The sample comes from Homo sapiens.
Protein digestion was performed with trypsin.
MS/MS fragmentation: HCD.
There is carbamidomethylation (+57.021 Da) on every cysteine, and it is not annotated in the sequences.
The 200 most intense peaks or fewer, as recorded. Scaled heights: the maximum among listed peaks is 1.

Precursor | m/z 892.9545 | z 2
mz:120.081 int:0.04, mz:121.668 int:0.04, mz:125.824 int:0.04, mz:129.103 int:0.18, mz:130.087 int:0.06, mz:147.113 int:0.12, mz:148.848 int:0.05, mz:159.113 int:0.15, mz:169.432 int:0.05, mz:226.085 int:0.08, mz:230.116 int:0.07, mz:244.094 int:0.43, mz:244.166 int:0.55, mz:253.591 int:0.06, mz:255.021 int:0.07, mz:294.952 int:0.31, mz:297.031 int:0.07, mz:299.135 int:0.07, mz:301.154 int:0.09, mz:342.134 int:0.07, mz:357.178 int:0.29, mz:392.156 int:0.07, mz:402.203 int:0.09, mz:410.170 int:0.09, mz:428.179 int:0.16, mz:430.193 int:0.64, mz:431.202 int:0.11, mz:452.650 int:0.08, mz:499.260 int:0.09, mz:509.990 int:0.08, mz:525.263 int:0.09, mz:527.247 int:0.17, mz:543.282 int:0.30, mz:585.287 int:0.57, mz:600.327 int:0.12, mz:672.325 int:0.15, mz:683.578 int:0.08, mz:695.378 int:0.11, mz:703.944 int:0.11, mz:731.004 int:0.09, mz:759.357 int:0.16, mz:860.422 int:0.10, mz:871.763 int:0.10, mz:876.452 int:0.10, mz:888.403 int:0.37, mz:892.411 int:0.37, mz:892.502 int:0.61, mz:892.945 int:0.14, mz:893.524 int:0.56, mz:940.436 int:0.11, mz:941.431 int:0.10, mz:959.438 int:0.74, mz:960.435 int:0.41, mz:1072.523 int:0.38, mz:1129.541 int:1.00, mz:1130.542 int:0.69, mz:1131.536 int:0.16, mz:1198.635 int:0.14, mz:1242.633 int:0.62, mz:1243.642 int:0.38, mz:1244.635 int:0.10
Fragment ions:
1129.541: y(11)
959.438: y(9)
1130.542: y(11)+i
430.193: b(4)
1242.633: y(12)
585.287: y(5)
244.166: y(2)
244.094: int NE
960.435: y(9)+i
1243.642: y(12)+i
1072.523: y(10)
888.403: y(8)
543.282: b(5)
357.178: int NEI
129.103: y(1)-H2O
1131.536: y(11)+2i
759.357: y(7)
159.113: a(2)
672.325: y(6)
147.113: y(1)
695.378: b(7)-H2O
1244.635: y(12)+2i
301.154: b(3)
525.263: b(5)-H2O
402.203: a(4)
226.085: int NE-H2O
342.134: int PN[+0.9840]E
130.087: y(1)-NH3
Peptide candidates:
1) SVNEILGLAESSPN[+0.9840]EPK	almost certain
Precursor error: +5.9 ppm; Explained intensity: 67%; Protein: Caspase activity and apoptosis inhibitor 1 (CAAP1, Q9H8G2); Protein positions: 301-317; Organism: Homo sapiens; Measured neutral mass: 1783.894 Da